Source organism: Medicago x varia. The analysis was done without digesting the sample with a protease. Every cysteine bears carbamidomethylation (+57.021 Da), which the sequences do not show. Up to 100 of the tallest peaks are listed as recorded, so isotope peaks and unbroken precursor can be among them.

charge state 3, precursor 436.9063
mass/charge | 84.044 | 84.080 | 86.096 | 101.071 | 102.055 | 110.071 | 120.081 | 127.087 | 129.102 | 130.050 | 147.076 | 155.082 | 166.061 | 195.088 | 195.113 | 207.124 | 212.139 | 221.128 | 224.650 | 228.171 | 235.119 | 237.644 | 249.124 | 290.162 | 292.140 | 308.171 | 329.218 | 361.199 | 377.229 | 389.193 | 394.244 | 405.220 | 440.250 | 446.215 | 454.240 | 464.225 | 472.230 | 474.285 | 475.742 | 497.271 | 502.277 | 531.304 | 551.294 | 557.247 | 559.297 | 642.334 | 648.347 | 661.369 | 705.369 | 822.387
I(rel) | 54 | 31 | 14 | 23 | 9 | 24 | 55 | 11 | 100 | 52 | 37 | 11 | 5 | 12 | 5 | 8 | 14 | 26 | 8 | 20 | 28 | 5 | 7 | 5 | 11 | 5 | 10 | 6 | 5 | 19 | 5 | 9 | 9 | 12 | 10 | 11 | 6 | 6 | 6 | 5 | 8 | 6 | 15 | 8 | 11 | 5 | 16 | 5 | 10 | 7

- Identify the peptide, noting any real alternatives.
  VKTFQGPPHGIQ - 0.99

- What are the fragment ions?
  84.044 [imm(Q-17)] | 84.080 [imm(K-17)] | 86.096 [imm(L/I)] | 101.071 [imm(Q)] | 110.071 [imm(H)] | 120.081 [imm(F)] | 130.050 [y1-17] | 147.076 [y1] | 228.171 [b2] | 292.140 [PHG internal] | 308.171 [HGI internal] | 329.218 [b3] | 389.193 [GPPH internal] | 454.240 [y4] | 502.277 [PPHGI internal] | 551.294 [y5] | 648.347 [y6] | 661.369 [b6] | 705.369 [y7]

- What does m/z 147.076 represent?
  m/z 147.076 is y1: the last residue (Q), charge 1+.

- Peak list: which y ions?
  y1, y4, y5, y6 and y7.

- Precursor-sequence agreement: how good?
  m/z calculated: 436.9068. Resulting error: -1.2 ppm.